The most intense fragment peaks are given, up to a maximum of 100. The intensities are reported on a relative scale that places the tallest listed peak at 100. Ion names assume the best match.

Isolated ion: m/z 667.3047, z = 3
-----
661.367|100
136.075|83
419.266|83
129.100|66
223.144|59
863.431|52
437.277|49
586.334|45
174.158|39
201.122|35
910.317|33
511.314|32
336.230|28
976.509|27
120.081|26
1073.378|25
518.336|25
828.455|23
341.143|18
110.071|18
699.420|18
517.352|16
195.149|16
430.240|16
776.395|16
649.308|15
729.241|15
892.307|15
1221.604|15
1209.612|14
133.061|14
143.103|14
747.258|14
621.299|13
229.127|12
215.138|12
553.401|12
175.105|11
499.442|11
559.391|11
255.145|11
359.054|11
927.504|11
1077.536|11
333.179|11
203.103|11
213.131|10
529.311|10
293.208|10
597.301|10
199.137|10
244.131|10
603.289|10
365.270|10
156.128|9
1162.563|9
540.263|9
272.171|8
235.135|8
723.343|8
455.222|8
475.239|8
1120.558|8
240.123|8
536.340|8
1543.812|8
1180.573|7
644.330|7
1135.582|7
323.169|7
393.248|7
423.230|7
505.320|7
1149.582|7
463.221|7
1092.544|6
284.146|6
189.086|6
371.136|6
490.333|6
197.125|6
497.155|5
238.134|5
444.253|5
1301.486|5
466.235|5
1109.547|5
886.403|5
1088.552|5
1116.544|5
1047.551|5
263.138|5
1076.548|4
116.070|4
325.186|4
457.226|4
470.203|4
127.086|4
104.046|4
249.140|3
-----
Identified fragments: 272.171 (y2) | 430.240 (y4) | 529.311 (y5) | 586.334 (y6) | 699.420 (y7) | 828.455 (y8) | 540.263 (y14^3) | 497.155 (b4) | 747.258 (b6) | 910.317 (b7) | 1073.378 (b8) | 1301.486 (b10) | 255.145 (y2-NH3) | 729.241 (b6-H2O) | 892.307 (b7-H2O) | 110.071 (immonium H) | 136.075 (immonium Y)
Top candidate: HDEDYSYYVELGVGTPR
ID confidence: very high, 99%
Theoretical neutral mass: 1998.8959 Da; Mass error: -1.8 ppm; Matched intensity: 22%; Backbone bonds with an ion: 11 of 16; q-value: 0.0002; Observed mass: 1998.892 Da; Order not shown by the fragments: H1-E3, Y5-S6, G14-T15, P16-R17

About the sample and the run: The digest was prepared with trypsin.